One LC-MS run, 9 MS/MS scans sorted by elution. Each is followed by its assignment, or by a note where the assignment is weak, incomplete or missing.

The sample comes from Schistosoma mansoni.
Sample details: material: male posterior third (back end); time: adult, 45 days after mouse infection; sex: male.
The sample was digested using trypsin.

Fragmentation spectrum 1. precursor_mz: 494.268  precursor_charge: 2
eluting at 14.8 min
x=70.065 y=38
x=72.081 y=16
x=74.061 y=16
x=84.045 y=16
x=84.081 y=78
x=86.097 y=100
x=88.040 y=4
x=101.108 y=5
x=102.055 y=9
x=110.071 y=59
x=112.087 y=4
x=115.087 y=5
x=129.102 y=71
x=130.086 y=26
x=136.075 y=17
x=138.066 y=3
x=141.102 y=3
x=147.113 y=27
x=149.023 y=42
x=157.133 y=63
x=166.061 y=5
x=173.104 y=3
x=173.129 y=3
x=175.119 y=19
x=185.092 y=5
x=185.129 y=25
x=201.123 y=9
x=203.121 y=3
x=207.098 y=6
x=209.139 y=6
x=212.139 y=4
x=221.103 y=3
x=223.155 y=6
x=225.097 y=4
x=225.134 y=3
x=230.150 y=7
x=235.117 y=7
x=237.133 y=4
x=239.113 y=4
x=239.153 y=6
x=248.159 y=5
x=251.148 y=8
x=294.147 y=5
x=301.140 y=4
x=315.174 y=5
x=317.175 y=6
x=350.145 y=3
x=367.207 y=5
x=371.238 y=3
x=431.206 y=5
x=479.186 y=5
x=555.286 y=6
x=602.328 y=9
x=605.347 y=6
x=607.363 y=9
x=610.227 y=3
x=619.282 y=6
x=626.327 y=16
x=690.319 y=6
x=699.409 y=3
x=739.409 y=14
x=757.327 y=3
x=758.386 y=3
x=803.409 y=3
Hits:
#1 AILATSHM[+15.9949]K 99%
Species: Schistosoma mansoni
Peak labels: 74.061 = imm(T), 84.081 = imm(K-NH3), 86.097 = imm(L/I), 101.108 = imm(K), 110.071 = imm(H), 129.102 = y1-H2O+, 130.086 = y1-NH3+, 147.113 = y1+, 157.133 = a2+, 185.129 = b2+, 230.150 = y2-CH4SO+, 294.147 = y2+, 301.140 = y5-H2O++, 367.207 = y3-CH4SO+, 431.206 = y3+, 555.286 = y5-CH4SO+, 619.282 = y5+, 626.327 = y6-CH4SO+, 690.319 = y6+, 739.409 = y7-CH4SO+, 803.409 = y7+

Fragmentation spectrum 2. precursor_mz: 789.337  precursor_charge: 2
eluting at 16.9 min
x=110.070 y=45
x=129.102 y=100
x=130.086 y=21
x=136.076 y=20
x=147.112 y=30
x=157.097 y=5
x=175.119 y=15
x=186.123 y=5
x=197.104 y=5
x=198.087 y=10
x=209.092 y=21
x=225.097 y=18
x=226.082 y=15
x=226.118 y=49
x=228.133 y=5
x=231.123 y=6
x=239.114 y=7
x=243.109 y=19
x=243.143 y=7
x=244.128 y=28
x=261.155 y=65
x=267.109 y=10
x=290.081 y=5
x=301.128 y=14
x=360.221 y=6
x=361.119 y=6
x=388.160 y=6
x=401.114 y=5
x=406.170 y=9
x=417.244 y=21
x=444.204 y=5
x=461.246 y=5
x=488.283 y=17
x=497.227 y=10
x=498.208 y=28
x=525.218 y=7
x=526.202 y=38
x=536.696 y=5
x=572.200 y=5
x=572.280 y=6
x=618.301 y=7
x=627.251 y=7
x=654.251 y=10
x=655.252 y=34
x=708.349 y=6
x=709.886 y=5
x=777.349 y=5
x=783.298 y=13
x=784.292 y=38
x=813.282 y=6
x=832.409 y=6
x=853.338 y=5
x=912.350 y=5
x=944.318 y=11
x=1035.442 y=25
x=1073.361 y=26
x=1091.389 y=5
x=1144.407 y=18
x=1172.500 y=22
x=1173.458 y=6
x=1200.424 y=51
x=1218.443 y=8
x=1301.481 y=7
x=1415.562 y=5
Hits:
#1 QNYHEEC[+57.0215]EAGVNK 99%
Species: Schistosoma mansoni
Peak labels: 110.070 = imm(H), 129.102 = y1-H2O+, 130.086 = y1-NH3+, 136.076 = imm(Y), 147.112 = y1+, 157.097 = int. GV, 225.097 = b2-H2O+, 226.082 = b2-NH3+, 228.133 = int. AGV, 239.114 = int. HE-CO, 243.109 = b2+, 243.143 = y2-H2O+, 244.128 = y2-NH3+, 261.155 = y2+, 267.109 = int. HE, 290.081 = int. EC[+57.0215], 301.128 = int. YH, 360.221 = y3+, 361.119 = int. C[+57.0215]EA, 388.160 = b3-H2O+, 406.170 = b3+, 417.244 = y4+, 488.283 = y5+, 525.218 = b4-H2O+, 526.202 = b4-NH3+, 536.696 = b8-H2O++, 654.251 = b5-H2O+, 655.252 = b5-NH3+, 777.349 = y7+, 783.298 = b6-H2O+, 784.292 = b6-NH3+, 944.318 = b7-NH3+, 1035.442 = y9+, 1073.361 = b8-NH3+, 1144.407 = b9-NH3+, 1172.500 = y10+, 1200.424 = b10-H2O+, 1218.443 = b10+

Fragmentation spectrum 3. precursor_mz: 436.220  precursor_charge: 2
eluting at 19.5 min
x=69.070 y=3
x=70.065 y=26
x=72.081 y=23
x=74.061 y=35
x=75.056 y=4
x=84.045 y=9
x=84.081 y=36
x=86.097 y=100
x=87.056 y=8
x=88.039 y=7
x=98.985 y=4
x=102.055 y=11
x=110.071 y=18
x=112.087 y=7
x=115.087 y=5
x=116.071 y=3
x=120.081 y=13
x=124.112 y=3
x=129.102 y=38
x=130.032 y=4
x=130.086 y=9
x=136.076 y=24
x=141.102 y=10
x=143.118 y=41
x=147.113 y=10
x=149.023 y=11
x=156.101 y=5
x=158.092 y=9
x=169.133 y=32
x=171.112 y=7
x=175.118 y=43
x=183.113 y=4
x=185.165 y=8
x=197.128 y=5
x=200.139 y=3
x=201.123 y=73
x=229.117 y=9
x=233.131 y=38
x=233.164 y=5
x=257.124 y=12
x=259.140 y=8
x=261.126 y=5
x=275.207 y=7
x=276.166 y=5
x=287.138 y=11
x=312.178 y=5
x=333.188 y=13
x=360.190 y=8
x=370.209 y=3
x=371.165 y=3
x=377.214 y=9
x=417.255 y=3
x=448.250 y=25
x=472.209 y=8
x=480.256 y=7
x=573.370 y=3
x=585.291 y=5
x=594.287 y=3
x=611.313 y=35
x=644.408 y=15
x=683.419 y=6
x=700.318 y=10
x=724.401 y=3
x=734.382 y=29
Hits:
#1 M[+15.9949]LYATTR 99%
Species: Schistosoma mansoni
Peak labels: 74.061 = imm(T), 86.097 = imm(L/I), 112.087 = imm(R-NH3), 136.076 = imm(Y), 158.092 = y1-NH3+, 175.118 = y1+, 197.128 = b2-CH4SO+, 233.131 = a2+, 259.140 = y2-NH3+, 261.126 = b2+, 276.166 = y2+, 360.190 = y3-NH3+, 377.214 = y3+, 448.250 = y4+, 594.287 = y5-NH3+, 611.313 = y5+, 724.401 = y6+

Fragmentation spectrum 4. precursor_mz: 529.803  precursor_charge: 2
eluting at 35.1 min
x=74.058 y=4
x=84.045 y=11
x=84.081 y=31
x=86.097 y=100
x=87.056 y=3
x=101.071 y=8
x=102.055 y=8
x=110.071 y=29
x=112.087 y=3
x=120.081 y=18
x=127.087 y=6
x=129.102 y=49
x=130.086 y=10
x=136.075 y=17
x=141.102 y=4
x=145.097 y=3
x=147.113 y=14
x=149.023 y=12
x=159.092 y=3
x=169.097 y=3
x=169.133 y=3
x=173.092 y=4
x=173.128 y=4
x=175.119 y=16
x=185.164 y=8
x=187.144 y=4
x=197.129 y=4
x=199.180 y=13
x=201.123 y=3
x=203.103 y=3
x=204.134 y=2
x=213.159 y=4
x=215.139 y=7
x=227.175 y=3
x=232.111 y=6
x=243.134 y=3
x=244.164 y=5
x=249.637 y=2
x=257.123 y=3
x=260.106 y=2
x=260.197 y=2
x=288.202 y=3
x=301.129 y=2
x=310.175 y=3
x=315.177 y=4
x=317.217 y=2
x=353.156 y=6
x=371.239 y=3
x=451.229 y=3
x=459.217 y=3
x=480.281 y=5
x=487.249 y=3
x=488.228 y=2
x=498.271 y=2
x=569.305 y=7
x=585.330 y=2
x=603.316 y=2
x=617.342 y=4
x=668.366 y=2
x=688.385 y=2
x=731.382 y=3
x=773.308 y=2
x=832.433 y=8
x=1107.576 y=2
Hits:
#1 ILTNHYGLK 99%
Species: Schistosoma mansoni
Peak labels: 84.081 = imm(K-NH3), 86.097 = imm(L/I), 87.056 = imm(N), 110.071 = imm(H), 129.102 = y1-H2O+, 130.086 = y1-NH3+, 136.075 = imm(Y), 147.113 = y1+, 187.144 = int. LT-CO, 197.129 = int. LT-H2O, 199.180 = a2+, 215.139 = int. LT, 227.175 = b2+, 260.197 = y2+, 301.129 = int. HY, 317.217 = y3+, 353.156 = int. TNH, 480.281 = y4+, 617.342 = y5+, 731.382 = y6+, 832.433 = y7+

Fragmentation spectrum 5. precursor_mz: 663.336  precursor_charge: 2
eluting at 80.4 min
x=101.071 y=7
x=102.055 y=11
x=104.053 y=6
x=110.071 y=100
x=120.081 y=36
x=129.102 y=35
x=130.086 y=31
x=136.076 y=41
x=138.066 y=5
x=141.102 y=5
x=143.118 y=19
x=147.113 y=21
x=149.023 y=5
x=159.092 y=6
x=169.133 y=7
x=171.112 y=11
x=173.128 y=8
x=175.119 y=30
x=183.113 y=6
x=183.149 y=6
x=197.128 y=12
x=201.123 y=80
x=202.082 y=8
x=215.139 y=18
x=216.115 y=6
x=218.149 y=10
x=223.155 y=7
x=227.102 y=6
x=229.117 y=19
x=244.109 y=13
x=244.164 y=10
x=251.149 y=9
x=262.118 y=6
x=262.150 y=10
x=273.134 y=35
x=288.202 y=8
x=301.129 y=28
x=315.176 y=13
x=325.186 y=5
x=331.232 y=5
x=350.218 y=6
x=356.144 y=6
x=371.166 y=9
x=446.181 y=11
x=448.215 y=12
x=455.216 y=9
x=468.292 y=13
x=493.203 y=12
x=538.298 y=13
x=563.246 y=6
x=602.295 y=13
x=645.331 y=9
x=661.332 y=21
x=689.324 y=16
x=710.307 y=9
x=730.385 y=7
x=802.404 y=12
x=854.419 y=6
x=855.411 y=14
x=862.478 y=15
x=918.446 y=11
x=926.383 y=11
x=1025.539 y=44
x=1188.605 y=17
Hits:
#1 HYYSLPINYR 90%
Species: Schistosoma mansoni
Peak labels: 110.071 = imm(H), 136.076 = imm(Y), 175.119 = y1+, 273.134 = a2+, 301.129 = b2+, 325.186 = int. PIN, 446.181 = b3-H2O+, 645.331 = y5-NH3+, 862.478 = y7+, 1025.539 = y8+, 1188.605 = y9+

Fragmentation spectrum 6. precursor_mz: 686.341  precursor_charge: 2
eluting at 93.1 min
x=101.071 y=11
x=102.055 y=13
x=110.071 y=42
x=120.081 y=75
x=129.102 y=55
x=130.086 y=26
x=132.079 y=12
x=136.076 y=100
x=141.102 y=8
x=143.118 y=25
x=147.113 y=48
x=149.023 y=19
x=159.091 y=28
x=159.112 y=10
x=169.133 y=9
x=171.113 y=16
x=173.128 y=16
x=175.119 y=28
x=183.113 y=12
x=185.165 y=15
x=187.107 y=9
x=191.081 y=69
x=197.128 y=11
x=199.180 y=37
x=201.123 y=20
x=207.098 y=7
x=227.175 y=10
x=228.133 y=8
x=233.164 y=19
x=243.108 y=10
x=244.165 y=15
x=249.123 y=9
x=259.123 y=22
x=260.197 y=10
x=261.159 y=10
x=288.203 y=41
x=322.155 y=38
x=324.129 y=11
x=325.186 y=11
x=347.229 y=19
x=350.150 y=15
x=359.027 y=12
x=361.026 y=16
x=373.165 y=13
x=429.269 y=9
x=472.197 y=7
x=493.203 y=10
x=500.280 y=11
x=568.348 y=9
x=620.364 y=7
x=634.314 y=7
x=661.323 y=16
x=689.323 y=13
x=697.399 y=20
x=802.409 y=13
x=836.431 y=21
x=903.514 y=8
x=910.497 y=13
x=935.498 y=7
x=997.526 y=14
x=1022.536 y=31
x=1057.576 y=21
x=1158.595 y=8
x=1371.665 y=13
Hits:
#1 YWSVSESSVSIK 99%
Species: Schistosoma mansoni
Peak labels: 102.055 = imm(E), 129.102 = y1-H2O+, 130.086 = y1-NH3+, 136.076 = imm(Y), 147.113 = y1+, 159.091 = imm(W), 260.197 = y2+, 322.155 = a2+, 347.229 = y3+, 350.150 = b2+, 429.269 = y4-NH3+, 620.364 = y6+, 836.431 = y8+, 935.498 = y9+, 1022.536 = y10+

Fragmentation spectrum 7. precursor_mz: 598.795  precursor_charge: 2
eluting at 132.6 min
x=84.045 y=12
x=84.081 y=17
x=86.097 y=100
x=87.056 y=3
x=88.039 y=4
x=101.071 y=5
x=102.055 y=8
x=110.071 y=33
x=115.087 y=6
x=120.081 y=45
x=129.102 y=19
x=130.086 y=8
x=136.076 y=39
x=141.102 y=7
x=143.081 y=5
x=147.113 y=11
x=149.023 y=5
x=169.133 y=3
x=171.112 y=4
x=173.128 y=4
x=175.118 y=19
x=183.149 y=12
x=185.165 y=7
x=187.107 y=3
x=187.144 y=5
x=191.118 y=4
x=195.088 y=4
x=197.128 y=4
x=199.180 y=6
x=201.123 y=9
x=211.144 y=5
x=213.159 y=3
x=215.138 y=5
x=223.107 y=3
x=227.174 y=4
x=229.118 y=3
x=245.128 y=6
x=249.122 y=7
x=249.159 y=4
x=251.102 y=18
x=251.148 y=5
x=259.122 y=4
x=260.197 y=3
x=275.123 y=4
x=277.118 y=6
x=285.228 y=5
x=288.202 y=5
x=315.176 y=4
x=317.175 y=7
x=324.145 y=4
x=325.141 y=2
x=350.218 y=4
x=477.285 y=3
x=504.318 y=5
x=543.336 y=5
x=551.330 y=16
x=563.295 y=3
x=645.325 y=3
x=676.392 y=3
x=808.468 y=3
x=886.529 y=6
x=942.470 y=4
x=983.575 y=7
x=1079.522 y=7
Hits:
#1 DYDDLAPFIK 90%
Peak labels: 84.081 = imm(K-NH3), 86.097 = imm(L/I), 88.039 = a1+, 120.081 = imm(F), 129.102 = y1-H2O+, 130.086 = y1-NH3+, 136.076 = imm(Y), 147.113 = y1+, 251.102 = a2+, 260.197 = y2+, 504.318 = y4+

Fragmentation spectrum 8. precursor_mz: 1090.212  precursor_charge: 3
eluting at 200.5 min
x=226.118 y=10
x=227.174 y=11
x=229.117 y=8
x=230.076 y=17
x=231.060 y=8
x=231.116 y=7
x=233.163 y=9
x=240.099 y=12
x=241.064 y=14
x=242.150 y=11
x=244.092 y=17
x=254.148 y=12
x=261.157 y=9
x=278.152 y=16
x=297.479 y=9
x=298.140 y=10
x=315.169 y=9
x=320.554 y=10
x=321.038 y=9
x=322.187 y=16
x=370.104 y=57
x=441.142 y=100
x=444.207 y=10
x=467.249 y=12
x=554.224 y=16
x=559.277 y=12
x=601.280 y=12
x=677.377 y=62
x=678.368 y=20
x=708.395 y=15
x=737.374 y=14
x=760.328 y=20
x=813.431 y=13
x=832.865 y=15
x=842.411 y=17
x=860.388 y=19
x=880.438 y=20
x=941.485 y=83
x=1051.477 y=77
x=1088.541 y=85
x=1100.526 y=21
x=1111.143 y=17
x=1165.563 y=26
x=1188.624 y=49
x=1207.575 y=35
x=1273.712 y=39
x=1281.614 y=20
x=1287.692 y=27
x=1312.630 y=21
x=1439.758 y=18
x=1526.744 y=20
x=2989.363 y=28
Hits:
#1 SFVHNLSGVFVVLQGGTNTFLGDSDAANVFR 60%
#2 something unlisted 40%
Peak labels: 322.187 = y2+, 677.377 = y6+, 842.411 = b8+, 941.485 = b9+, 1051.477 = y10+, 1088.541 = b10+, 1526.744 = y14+

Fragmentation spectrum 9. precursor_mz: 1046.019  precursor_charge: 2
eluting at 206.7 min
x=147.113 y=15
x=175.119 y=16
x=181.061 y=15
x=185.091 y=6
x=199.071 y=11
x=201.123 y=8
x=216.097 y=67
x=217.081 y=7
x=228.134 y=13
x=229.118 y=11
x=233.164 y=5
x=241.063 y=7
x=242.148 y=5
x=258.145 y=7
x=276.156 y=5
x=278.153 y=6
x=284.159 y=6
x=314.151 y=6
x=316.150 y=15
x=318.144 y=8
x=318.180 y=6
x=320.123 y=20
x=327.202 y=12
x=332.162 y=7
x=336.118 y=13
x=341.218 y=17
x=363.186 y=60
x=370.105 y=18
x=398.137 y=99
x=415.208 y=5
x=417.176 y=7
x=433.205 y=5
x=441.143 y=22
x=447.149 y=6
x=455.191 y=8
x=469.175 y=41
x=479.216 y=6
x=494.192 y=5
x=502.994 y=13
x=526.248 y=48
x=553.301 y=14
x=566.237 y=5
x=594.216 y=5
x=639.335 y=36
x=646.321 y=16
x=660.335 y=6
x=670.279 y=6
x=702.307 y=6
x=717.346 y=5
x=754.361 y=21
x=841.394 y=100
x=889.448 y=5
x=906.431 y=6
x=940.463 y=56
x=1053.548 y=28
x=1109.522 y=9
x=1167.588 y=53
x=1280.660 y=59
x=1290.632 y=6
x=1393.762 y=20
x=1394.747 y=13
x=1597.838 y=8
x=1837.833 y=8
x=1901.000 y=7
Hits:
#1 SQYDGFLLNLVSDLYSEK 99%
Species: Schistosoma mansoni
Peak labels: 147.113 = y1+, 199.071 = b2-NH3+, 201.123 = int. DL-CO, 216.097 = b2+, 217.081 = int. SE, 228.134 = int. LN, 229.118 = int. DL, 258.145 = y2-H2O+, 276.156 = y2+, 316.150 = int. SDL, 318.180 = int. GFL, 320.123 = int. DGF, 327.202 = int. NLV, 336.118 = int. YDG, 341.218 = int. LLN, 363.186 = y3+, 433.205 = int. DGFL, 479.216 = int. SDLY, 494.192 = b4+, 526.248 = y4+, 639.335 = y5+, 754.361 = y6+, 841.394 = y7+, 906.431 = b8-H2O+, 940.463 = y8+, 1053.548 = y9+, 1167.588 = y10+, 1280.660 = y11+, 1393.762 = y12+, 1597.838 = y14+